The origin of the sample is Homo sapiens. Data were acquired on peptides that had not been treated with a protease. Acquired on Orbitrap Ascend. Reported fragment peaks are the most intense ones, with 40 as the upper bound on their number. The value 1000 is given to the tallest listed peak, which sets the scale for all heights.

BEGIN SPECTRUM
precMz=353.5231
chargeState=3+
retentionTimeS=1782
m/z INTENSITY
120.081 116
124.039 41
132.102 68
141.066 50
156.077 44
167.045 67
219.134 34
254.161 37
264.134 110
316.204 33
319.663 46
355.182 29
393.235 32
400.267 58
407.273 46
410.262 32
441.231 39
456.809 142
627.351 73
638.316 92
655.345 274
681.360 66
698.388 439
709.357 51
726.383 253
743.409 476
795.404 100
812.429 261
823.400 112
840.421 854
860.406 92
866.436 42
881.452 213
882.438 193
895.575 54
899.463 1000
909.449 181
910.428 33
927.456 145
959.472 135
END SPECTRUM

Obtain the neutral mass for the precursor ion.
From (m/z − 1.00728) × 3 we get 1057.547 Da.

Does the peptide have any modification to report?
Nope.

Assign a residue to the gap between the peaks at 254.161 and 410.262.
Delta = 156.101; match: arginine (R) (residue mass 156.101).

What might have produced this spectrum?
RPRMNANSL - 99%

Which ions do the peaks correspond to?
132.102 → y1+
219.134 → y2+
254.161 → b2+
319.663 → b5-NH3++
355.182 → b6-NH3++
393.235 → b3-NH3+
410.262 → b3+
627.351 → a5+
638.316 → b5-NH3+
655.345 → b5+
698.388 → a6+
709.357 → b6-NH3+
726.383 → b6+
812.429 → a7+
823.400 → b7-NH3+
840.421 → b7+
899.463 → a8+
909.449 → b8-H2O+
910.428 → b8-NH3+
927.456 → b8+

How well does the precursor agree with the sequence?
Error +2.2 ppm vs. calculated m/z 353.5223.

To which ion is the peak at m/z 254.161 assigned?
For m/z 254.161, the assignment is b2+: the first 2 residues (RP), charge 1+.

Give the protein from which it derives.
Cryptochrome-2 (CRY2, Q49AN0), residues 255 to 263; it is shared, with other genes numbering 1.

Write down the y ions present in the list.
y1 and y2.